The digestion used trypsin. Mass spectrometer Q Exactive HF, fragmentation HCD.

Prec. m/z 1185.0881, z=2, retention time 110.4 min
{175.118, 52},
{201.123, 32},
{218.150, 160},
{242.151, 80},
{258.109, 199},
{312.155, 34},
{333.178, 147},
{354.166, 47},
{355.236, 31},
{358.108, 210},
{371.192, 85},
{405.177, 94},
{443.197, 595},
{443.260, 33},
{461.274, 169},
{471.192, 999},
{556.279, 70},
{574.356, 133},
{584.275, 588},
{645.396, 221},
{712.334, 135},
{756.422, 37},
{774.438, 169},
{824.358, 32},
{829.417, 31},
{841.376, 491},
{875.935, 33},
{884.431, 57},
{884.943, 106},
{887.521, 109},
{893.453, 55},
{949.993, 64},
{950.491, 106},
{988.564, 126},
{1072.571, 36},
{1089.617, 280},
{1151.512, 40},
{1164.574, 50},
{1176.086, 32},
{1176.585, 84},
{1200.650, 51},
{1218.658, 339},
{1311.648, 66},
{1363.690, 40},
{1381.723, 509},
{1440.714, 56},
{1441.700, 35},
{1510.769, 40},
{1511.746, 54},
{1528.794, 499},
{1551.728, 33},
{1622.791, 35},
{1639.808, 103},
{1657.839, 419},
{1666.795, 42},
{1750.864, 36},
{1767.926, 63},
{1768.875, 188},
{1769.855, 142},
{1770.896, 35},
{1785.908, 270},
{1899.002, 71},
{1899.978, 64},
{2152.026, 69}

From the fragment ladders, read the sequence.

Precursor (2+) at m/z 1185.0881: neutral mass 2368.162 Da.

y ladder (C-terminus first), start = water + proton (19.018):
y2 218.150: +199.132 = perhaps A + K (order unknown)
y3 333.178: +115.028 = D
y4 461.274: +128.096 = K
y5 574.356: +113.082 = L/I
y6 645.396: +71.040 = A
y7 774.438: +129.042 = E
y8 887.521: +113.083 = L/I
y9 988.564: +101.043 = T
y10 1089.617: +101.053 = T
y11 1218.658: +129.041 = E
y12 1381.723: +163.065 = Y
y13 1528.794: +147.071 = F
y14 1657.839: +129.045 = E
y15 1785.908: +128.069 = Q
y16 1899.002: +113.094 = L/I
Step from the final y ion to the whole peptide (MH+): 470.17 = a stretch of undetermined residues

Stepping through the b ions from the N-terminus, beginning from a proton (1.007):
b? 358.108: +357.101 = a stretch of undetermined residues
b? 471.192: +113.084 = L/I
b? 584.275: +113.083 = L/I
b? 712.334: +128.059 = Q
b? 841.376: +129.042 = E
b? 1151.512: +310.136 = perhaps F + Y (order unknown)
b? 2152.026: +1000.514 = a stretch of undetermined residues
Gap between the last b ion and the whole peptide (MH+, less water): 199.13 = perhaps A + K (order unknown)

These singly charged ions give only part of the sequence: [357.101]LLQEFYETTLEALKD[199.132]. I and L are not distinguished.

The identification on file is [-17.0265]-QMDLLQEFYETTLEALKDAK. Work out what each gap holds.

The gap of 357.101 is [-17.0265]-QMD, calculated 357.099.
The gap of 199.132 is AK, calculated 199.132.
Total: 2368.151 Da calculated, 2368.162 Da from the precursor.

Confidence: high, 99%
Assigned peaks: {"201.12": "y2-NH3", "218.15": "y2", "242.15": "int LQ", "258.11": "int QE", "333.18": "y3", "355.24": "int LLQ", "358.11": "b3", "371.19": "int LQE", "405.18": "int QEF", "443.20": "a4", "443.26": "y4-H2O", "461.27": "y4", "471.19": "b4", "556.28": "a5", "574.36": "y5", "584.28": "b5", "645.40": "y6", "712.33": "b6", "756.42": "y7-H2O", "774.44": "y7", "824.36": "b7-NH3", "829.42": "y14²⁺", "841.38": "b7", "884.94": "y15-NH3²⁺", "887.52": "y8", "893.45": "y15²⁺", "949.99": "y16²⁺", "950.49": "y16²⁺ isotope", "988.56": "y9", "1089.62": "y10", "1151.51": "b9", "1176.09": "p-H2O²⁺", "1176.59": "p-NH3²⁺", "1200.65": "y11-H2O", "1218.66": "y11", "1381.72": "y12", "1510.77": "y13-H2O", "1528.79": "y13", "1639.81": "y14-H2O", "1657.84": "y14", "1768.88": "y15-NH3", "1785.91": "y15", "1899.00": "y16", "2152.03": "b18"}